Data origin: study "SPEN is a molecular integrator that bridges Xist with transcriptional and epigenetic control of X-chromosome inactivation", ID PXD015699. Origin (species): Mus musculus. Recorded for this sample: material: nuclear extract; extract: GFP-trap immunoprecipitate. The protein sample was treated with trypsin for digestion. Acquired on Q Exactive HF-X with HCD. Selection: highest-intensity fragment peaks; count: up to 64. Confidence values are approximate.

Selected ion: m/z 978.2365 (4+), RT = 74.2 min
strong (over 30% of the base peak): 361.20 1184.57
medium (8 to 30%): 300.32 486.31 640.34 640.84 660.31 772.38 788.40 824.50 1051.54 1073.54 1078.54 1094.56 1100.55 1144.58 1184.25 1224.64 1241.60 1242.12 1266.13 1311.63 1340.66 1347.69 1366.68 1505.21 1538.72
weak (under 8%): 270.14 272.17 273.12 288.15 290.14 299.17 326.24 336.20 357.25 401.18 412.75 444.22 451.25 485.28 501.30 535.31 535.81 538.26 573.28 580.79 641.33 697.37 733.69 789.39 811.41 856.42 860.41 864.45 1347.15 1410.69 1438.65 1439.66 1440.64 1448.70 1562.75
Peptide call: (ac)-MDKFLVRPDLRDLQGGGEEPAPTGGASGDLKSPDWR
Match confidence: 0.90
PTMs: acetylation on the N-terminus
Elemental formula: C169H265N49O56S
Calculated mass: 3908.9115 Da
Share of listed intensity explained: 37%
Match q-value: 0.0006
Source protein: DNA oxidative demethylase ALKBH2 (Alkbh2, Q6P6J4)
Residues: 1-36
Species: Mus musculus
Observed mass: 3908.917 Da
Stretches of unproven order: M1-L5, V6-D9, L10-E19, P20-A21, P22-G24, G25-A26, G28-D29, P33-D34, W35-R36
Marked peaks:
* 270.14 = internal APT
* 273.12 = internal GGAS
* 299.17 = internal LQG
* 361.20 = y2
* 451.25 = y7^2
* 573.28 = y4
* 580.79 = y10^2
* 660.31 = y5
* 733.69 = b19^3
* 772.38 = y15^2
* 788.40 = y6
* 856.42 = y17^2
* 1073.54 = y9
* 1078.54 = y31^3
* 1144.58 = b9
* 1311.63 = b24^2
* 1366.68 = b26-H2O^2
* 1410.69 = b27-NH3^2
* 1505.21 = b29^2